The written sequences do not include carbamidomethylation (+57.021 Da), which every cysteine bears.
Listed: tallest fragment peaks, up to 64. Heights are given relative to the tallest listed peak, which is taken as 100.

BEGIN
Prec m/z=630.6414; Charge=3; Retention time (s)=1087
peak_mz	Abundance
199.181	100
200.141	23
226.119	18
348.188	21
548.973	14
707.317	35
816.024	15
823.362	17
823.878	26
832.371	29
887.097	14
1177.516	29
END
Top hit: LIEDNKNENLNNMSNK
Match probability: 90%
Modifications: none; Calculated monoisotopic mass: 1888.8949 Da; Error: +4.0 ppm; Bond coverage: 4 of 15; Residues the ladder does not order: E3-K6, N7-L10, N11-M13, S14-K16
Fragment assignments: a2 (199.181) | y6 (707.317) | y14^2 (832.371) | y10 (1177.516) | y3 (348.188) | y14-H2O^2 (823.362)

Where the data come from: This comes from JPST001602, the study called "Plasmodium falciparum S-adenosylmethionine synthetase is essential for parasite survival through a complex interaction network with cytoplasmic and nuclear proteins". Sample details: organism: Plasmodium falciparum; strain: NF54; extract: streptavidin pull-down of biotinylated proteins; method: nanoLC-MS/MS Orbitrap Exploris 480 DDA positive mode. Protein digestion was performed with trypsin. Fragmentation technique: HCD.